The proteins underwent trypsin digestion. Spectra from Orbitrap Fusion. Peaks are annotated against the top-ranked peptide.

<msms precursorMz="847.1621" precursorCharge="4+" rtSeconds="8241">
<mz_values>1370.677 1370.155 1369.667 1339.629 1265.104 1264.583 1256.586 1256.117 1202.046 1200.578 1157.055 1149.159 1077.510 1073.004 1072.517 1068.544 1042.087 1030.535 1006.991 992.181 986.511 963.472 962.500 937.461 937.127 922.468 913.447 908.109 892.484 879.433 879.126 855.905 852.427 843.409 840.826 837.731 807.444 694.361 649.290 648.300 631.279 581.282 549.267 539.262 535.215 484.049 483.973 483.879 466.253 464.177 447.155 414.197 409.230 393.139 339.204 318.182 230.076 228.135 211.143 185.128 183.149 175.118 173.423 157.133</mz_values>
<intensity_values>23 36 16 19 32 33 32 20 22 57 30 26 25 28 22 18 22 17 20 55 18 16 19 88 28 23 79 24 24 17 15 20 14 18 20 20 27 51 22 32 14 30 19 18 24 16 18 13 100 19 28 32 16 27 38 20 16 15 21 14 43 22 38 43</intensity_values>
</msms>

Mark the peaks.
175.118: y1; 409.230: y3; 466.253: y4; 581.282: y5; 694.361: y6; 807.444: y7; 1339.629: y12; 855.905: y15++; 1157.055: y21++; 1200.578: y22++; 843.409: y23+++; 1369.667: y25++; 913.447: y25+++; 937.127: y26+++; 185.128: b2; 414.197: b4; 648.300: b6; 157.133: a2; 339.204: int PIQ; 393.139: int NDY; 464.177: int NDYA; 937.461: y26+++ isotope

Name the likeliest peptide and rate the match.
ALNDYAPIQSGIMSTIHAYTGDQMILDGPHR
Chance of being right: 99%

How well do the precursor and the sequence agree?
The error is -1.1 ppm relative to the theoretical m/z of 847.1631.

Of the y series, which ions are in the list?
y1, y3, y4, y5, y6, y7, y12, y15, y21, y22, y23, y25 and y26.